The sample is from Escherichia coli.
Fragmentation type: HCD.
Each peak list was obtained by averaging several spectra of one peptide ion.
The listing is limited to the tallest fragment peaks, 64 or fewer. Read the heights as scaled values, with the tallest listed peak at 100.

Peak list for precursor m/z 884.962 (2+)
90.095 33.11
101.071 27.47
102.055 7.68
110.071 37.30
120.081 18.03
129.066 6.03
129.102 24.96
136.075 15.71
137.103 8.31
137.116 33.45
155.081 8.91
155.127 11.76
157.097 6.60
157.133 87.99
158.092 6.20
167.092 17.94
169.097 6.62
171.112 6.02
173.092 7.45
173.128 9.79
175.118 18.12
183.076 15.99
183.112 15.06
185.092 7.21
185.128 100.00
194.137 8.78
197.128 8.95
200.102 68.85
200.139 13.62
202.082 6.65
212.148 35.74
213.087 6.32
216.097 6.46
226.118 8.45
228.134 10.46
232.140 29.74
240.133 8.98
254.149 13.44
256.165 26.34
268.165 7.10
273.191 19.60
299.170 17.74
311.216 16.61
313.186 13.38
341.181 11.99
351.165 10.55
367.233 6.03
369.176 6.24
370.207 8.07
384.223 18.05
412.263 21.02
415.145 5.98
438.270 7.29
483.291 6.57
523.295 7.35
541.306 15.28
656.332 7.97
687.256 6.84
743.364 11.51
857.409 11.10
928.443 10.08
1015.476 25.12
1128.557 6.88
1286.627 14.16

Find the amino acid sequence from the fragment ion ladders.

Since the precursor at m/z 884.962 has charge 2+, its neutral mass is 1767.909 Da.

Here is the y series, read from the C-terminus and starting from water plus a proton (19.018):
y1 155.127: +136.109 = K(+8.01)
y2 212.148: +57.021 = G
y3 311.216: +99.068 = V
y4 412.263: +101.047 = T
y5 541.306: +129.043 = E
y6 656.332: +115.026 = D
y7 743.364: +87.032 = S
y8 857.409: +114.045 = N
y9 928.443: +71.034 = A
y10 1015.476: +87.033 = S
y11 1128.557: +113.081 = L/I
y13 1286.627: +158.070 = a gap, perhaps A + S, or G + T
Taking the last y ion from MH+ leaves 482.29 = residues left unassigned

Starting from a proton (1.007), the b series reads from the N-terminus:
b2 185.128: +184.121 = a gap, perhaps A + L/I
b3 256.165: +71.037 = A
b4 384.223: +128.058 = Q
b5 483.291: +99.068 = V

What the steps support is {184.121}AQV{158.070}LSANSDETVGK[Label:13C(6)15N(2)]; they leave the rest open. L = Leu or Ile.

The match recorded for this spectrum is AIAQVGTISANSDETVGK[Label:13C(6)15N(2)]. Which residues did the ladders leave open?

- AI: calculated 184.121, observed 184.121
- GT: calculated 158.069, observed 158.070
Total: 1767.909 Da calculated, 1767.909 Da from the precursor.

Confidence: 0.99
Annotation:
  101.071 imm Q
  102.055 imm E
  129.102 int VG-CO
  137.116 y1-H2O
  155.127 y1
  157.097 int VG
  157.133 a2
  185.128 b2
  194.137 y2-H2O
  200.102 int AQ
  200.139 int QV-CO
  202.082 int NS
  212.148 y2
  228.134 int QV
  256.165 b3
  299.170 int AQV
  311.216 y3
  313.186 int IAQ
  384.223 b4
  412.263 y4
  483.291 b5
  541.306 y5
  656.332 y6
  743.364 y7
  857.409 y8
  928.443 y9
  1015.476 y10
  1128.557 y11
  1286.627 y13